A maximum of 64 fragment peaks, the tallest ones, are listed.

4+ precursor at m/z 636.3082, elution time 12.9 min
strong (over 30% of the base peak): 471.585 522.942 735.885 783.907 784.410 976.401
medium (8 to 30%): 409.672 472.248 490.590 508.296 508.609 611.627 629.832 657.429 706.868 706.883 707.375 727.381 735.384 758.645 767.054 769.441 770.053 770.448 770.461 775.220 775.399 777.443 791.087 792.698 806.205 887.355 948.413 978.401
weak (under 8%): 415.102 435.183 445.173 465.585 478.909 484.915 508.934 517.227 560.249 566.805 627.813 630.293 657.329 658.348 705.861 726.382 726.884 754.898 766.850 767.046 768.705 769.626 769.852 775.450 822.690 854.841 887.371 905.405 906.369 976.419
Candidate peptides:
  (ac)-MERTEESAPGPGGADAASERRGLR (fairly confident, 90%)
Matched intensity: 61% | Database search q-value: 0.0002 | Protein: Multidrug and toxin extrusion protein 1 (Slc47a1, Q8K0H1) | Position in protein: 1-24 | Organism: Mus musculus | Observed mass: 2541.204 Da
Identified fragments: 522.94 = y16+++, 471.59 = y14+++, 735.89 = y15++ isotope, 784.41 = y16++ isotope, 783.91 = y16++, 976.40 = b8, 735.38 = y15++, 887.36 = b7-H2O, 490.59 = y15+++, 775.40 = y16-NH3++, 629.83 = y12++, 508.30 = y9++, 707.38 = y14++ isotope, 948.41 = a8, 706.87 = y14++, 769.44 = y6-NH3, 657.43 = y5, 409.67 = b6++, 727.38 = y15-H2O++ 2nd isotope, 658.35 = y13++, 560.25 = b4, 726.38 = y15-H2O++, 726.88 = y15-H2O++ isotope

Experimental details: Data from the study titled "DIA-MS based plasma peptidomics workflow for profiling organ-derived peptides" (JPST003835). The sample was taken from Mus musculus. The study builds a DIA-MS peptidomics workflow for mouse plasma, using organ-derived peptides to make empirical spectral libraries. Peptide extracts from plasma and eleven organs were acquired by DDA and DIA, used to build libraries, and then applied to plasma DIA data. Experimental condition: material: kidney; extract: endogenous peptide extract. Protease treatment was omitted before the peptides were measured. Mass spectrometer used: timsTOF HT.